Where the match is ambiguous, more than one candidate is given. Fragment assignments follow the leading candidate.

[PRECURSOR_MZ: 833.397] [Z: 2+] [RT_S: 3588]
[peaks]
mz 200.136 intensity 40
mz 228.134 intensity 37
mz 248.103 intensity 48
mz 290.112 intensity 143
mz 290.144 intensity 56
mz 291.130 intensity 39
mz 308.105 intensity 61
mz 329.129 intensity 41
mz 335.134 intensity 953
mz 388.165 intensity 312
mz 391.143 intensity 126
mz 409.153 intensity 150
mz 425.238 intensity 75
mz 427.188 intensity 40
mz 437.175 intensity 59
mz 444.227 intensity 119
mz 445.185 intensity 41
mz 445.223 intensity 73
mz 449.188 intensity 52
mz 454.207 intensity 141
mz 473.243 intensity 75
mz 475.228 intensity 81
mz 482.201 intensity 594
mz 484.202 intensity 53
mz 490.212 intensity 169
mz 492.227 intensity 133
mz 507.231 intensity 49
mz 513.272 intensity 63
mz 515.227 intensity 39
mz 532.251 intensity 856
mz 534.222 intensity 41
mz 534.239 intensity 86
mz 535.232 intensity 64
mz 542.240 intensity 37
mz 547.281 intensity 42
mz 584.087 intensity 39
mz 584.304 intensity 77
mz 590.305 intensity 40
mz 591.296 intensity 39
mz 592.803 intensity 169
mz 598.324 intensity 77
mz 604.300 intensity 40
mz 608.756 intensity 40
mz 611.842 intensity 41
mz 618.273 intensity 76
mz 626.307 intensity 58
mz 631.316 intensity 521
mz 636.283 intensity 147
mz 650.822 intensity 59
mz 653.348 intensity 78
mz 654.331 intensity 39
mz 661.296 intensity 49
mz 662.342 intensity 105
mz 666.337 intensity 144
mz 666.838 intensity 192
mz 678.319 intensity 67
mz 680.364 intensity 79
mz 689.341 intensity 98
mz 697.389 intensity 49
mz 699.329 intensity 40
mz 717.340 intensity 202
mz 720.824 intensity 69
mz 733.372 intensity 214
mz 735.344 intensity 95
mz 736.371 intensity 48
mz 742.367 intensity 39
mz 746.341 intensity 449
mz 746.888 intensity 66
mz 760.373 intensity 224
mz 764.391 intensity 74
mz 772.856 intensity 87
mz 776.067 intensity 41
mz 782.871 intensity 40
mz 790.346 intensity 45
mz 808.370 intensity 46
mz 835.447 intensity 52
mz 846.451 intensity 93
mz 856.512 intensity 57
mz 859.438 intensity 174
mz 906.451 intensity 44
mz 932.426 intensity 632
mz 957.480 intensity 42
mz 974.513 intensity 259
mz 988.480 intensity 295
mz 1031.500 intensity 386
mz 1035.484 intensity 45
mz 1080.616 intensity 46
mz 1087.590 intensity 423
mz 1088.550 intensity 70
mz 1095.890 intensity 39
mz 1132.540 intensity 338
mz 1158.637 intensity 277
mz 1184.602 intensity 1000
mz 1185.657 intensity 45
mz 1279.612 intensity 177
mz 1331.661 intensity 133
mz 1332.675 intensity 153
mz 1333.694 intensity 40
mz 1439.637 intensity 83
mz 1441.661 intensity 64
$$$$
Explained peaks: 532.251 -> y4 | 631.316 -> y5 | 760.373 -> y6 | 859.438 -> y7 | 988.480 -> y8 | 1184.602 -> y10 | 592.803 -> y10 2+ | 1331.661 -> y11 | 666.337 -> y11 2+ | 335.134 -> b2 | 482.201 -> b3 | 678.319 -> b5 | 906.451 -> b7 | 1035.484 -> b8 | 515.227 -> y4-NH3 | 742.367 -> y6-H2O | 661.296 -> b5-NH3 | 790.346 -> b6-NH3 | 454.207 -> a3 | 425.238 -> internal PVEV | 473.243 -> internal FPVE | 653.348 -> internal PVEVEV | 666.838 -> y11 2+ isotope | 1332.675 -> y11 isotope
Leading candidate: [Carbamidomethyl]-YNFPVEVEVPMER, medium

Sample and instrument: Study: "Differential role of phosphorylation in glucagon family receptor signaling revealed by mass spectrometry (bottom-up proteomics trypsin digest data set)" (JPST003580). Sample from Homo sapiens. The sample: strain: FreeStyle 293-F; material: cells; treatment: biotinylated GCGR agonist; dose: 1 µM; time: 10 min. The digestion used trypsin.